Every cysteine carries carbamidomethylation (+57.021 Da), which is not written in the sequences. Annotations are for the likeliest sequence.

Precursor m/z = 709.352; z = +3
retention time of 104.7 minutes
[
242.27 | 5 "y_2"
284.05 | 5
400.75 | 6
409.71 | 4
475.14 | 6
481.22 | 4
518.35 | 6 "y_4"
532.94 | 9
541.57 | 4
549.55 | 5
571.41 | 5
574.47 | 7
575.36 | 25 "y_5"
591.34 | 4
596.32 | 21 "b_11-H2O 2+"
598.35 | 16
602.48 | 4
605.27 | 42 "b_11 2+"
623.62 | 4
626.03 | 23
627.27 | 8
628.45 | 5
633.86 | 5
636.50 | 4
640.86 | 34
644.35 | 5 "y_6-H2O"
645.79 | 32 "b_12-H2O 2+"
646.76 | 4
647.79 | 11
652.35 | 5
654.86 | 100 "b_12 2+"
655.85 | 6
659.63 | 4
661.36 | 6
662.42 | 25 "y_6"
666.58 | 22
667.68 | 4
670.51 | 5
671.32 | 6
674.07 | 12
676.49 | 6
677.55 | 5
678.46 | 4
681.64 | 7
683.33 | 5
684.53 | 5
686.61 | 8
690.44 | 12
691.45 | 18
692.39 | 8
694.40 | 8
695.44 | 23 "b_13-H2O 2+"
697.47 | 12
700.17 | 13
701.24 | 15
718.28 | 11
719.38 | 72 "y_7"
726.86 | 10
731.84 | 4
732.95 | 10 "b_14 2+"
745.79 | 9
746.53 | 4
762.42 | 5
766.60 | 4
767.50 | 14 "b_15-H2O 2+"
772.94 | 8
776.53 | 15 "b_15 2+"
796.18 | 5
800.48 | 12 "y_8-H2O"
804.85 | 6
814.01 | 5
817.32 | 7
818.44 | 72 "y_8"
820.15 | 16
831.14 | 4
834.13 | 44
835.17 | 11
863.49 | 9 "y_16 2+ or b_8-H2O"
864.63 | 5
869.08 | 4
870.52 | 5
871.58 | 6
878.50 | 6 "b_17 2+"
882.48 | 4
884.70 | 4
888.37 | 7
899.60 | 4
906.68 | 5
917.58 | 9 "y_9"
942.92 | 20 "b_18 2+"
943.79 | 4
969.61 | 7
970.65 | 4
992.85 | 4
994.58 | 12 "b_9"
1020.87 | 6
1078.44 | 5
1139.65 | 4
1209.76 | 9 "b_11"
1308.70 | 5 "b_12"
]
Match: LASEHDIDLSQVVGSGFEGR[Label:13C(6)15N(4)] (99%)
Calculated monoisotopic mass: 2125.0315 Da
Cleavages seen: 9 of 19
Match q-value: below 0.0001
Protein: Dihydrolipoamide acetyltransferase component of pyruvate dehydrogenase complex (NWMN_1421, A0A0H3K8P0)
Species: Staphylococcus aureus
Order taken from the database: L1-L9, S10-Q11, G19-R20

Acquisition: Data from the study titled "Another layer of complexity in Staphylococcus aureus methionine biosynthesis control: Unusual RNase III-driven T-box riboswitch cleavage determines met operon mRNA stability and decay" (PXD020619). The origin of the sample is Staphylococcus aureus subsp. aureus str. Newman. The peptides come from proteins digested with trypsin. Fragmentation = CID. Fragment masses are of low resolution, good to about 0.5 m/z.